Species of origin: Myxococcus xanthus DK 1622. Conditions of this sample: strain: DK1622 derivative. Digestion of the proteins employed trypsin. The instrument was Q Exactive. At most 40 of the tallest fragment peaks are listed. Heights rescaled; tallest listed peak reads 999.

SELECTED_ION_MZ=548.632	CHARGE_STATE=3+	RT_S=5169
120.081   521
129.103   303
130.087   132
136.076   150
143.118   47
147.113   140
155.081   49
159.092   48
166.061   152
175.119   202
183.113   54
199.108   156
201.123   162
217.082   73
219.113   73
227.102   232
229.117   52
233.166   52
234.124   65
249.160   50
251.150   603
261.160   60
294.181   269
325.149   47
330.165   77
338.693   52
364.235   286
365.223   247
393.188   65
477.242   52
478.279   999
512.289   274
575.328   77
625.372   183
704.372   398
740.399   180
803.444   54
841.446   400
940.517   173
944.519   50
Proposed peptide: IHINPEVTDLFAFK (near certain, 99%)
Elemental formula: C78H118N18O21; Share of listed intensity explained: 86%; Cleavages seen: 12 of 13; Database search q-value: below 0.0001; Protein match: Thymidylate synthase (thyA, Q1CZU4); Protein positions: 233-246; Taxon: Myxococcus xanthus; Neutral mass: 1642.874 Da
Fragment ions:
120.08 immonium F
129.10 y1-H2O
130.09 y1-NH3
147.11 y1
183.11 y3++
199.11 internal-PE-CO
201.12 internal-VT
217.08 internal-TD
219.11 internal-FA
227.10 internal-PE
229.12 internal-EV
233.17 internal-LF-CO
251.15 b2
261.16 internal-LF
294.18 y2
330.17 internal-EVT
364.24 b3
365.22 y3
478.28 b4
512.29 y4
575.33 b5
625.37 y5
704.37 b6
740.40 y6
803.44 b7
841.45 y7
940.52 y8